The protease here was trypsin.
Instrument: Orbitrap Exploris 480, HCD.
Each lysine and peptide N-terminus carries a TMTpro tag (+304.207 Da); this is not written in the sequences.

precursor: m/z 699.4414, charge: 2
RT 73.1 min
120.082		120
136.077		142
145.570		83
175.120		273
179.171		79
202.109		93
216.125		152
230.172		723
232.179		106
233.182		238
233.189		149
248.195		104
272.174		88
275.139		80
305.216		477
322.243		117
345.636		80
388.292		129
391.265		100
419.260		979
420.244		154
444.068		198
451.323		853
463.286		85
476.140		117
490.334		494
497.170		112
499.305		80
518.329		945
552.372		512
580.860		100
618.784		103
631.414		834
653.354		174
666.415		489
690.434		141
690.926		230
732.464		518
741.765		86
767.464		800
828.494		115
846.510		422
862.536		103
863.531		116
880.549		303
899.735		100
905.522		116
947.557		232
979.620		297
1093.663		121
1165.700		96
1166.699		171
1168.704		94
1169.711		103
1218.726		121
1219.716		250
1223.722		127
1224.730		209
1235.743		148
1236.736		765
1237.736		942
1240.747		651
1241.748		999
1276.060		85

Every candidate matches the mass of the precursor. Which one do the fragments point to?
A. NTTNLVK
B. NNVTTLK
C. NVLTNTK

NVLTNTK, labeled C.

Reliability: 0.99
Interpreted peaks:
419.260 b1
518.329 b2
451.323 y1
631.414 b3
767.464 y4
732.464 b4
552.372 y2
490.334 a2
666.415 y3
305.216 tag ion
846.510 b5
880.549 y5
979.620 y6
947.557 b6
690.926 prec-NH3^2
690.434 prec-H2O^2
828.494 b5-H2O
862.536 y5-H2O
391.265 a1